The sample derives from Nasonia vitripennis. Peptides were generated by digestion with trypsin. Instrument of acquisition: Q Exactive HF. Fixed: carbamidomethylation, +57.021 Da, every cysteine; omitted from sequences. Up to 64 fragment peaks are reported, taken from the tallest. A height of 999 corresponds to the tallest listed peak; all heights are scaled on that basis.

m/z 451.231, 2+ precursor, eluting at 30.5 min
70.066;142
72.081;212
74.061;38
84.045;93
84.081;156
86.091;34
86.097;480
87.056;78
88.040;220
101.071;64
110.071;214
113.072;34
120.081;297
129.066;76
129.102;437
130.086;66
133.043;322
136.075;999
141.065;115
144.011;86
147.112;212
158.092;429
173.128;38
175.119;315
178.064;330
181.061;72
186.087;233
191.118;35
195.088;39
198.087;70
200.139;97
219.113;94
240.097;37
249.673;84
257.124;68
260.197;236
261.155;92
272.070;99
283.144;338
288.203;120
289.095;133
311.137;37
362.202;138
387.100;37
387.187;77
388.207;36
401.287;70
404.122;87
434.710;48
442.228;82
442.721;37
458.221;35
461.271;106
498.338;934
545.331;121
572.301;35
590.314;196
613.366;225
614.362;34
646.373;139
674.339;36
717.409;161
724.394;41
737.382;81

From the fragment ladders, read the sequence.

Charge 2+ and m/z 451.231 put the neutral mass of the precursor at 900.447 Da.

Series: y; read from: C-terminus; start: water plus a proton (19.018):
y1 175.119: +156.101 = R
y2 288.203: +113.084 = L/I
y3 401.287: +113.084 = L/I
y4 498.338: +97.051 = P
y5 613.366: +115.028 = D
Spacing between the final y ion and MH+: 288.09 = a gap, perhaps C(+57.02) + Q

For the b series, read from the N-terminus and start from a proton (1.007):
b2 289.095: +288.088 = a gap, perhaps C(+57.02) + Q
b3 404.122: +115.027 = D

These steps get as far as {288.088}DPLLR, leaving the gaps open. I and L are not distinguished.

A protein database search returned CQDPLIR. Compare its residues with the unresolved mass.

Gap 288.088 -> C(cam)Q (288.089)
Peptide mass: 900.449 Da (calculated).

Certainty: 0.99
Annotation: 175.119: y1; 288.203: y2; 401.287: y3; 498.338: y4; 249.673: y4++; 613.366: y5; 289.095: b2; 404.122: b3; 158.092: y1-NH3; 724.394: y6-NH3; 272.070: b2-NH3; 387.100: b3-NH3; 133.043: a1; 442.228: parent-H2O++; 442.721: parent-NH3++; 70.066: immonium P; 84.045: immonium Q-NH3; 86.097: immonium L/I; 88.040: immonium D; 101.071: immonium Q
Looks chimeric with: NAATGLDIK (2+), giving 147.112: y1; 186.087: b2; 257.124: b3; 260.197: y2; 545.331: y5; 646.373: y6; 717.409: y7